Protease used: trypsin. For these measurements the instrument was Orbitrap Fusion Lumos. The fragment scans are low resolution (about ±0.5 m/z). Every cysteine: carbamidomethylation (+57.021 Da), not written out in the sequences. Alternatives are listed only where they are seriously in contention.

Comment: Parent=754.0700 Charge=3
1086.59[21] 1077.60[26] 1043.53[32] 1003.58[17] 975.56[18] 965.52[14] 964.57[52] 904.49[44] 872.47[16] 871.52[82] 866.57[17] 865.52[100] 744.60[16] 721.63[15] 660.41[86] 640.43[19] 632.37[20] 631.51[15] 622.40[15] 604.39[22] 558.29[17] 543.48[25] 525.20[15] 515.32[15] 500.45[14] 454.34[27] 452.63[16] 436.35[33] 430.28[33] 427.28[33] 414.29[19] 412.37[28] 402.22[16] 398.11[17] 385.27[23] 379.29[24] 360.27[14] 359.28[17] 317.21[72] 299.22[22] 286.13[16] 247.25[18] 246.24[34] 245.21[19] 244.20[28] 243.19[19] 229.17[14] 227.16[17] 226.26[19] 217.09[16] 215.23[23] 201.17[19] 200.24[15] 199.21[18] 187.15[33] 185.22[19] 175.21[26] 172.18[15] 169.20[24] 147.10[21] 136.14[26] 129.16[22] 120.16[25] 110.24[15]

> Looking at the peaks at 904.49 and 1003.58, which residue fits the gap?
A difference of 99.09 is observed; it matches valine (V), residue mass 99.07.

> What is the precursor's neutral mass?
2259.188 Da = 3 × (m/z − 1.00728).

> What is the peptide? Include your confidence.
#1 REGAFVPFVTLGDPGIEQSLK, 99%

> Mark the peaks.
imm F (120.16), a1 or y1-H2O (129.16), y1 (147.10), b3^2 (172.18), y2-NH3 (243.19), b2 (286.13), y6^2 (359.28), b7^2 (379.29), b4 (414.29), y8^2 (436.35), y5 (604.39), b6 (660.41), y8 (871.52), y8 M+1 (872.47), b8 (904.49), a9 (975.56), b9 (1003.58), y10 (1043.53)